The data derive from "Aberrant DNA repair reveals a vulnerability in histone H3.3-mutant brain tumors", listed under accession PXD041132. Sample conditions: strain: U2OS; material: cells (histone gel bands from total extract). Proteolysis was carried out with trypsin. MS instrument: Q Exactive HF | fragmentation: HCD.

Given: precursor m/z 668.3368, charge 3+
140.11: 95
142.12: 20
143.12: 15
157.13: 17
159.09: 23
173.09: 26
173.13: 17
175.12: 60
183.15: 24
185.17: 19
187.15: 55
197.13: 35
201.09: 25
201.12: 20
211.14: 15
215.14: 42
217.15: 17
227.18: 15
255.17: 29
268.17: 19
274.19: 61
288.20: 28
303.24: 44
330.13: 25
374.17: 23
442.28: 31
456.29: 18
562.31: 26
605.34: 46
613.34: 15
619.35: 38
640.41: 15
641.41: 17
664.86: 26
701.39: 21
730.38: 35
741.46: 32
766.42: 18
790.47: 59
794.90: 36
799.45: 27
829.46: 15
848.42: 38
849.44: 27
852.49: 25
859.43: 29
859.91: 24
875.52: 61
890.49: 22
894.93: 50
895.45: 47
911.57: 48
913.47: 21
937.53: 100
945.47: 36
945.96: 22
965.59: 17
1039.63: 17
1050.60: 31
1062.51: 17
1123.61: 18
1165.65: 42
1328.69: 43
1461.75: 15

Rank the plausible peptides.
ITAEEMYDIFGKYGPIR [confident, 99%]

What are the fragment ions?
173.09 → int. TA
175.12 → y1
183.15 → int. PI-CO
187.15 → a2
197.13 → b2-H2O
201.09 → int. AE
211.14 → int. PI
215.14 → b2
268.17 → b3-H2O
288.20 → y2
330.13 → int. AEE
442.28 → y4
605.34 → y5
664.86 → y11^2
730.38 → y12^2
790.47 → y7
794.90 → y13^2
859.43 → y14^2
894.93 → y15^2
937.53 → y8
945.47 → y16^2
1050.60 → y9
1165.65 → y10
1328.69 → y11

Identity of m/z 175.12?
m/z 175.12: y1, the last residue (R), charge 1+.

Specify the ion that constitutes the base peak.
m/z 937.53 = y8; the last 8 residues (FGKYGPIR), charge 1+.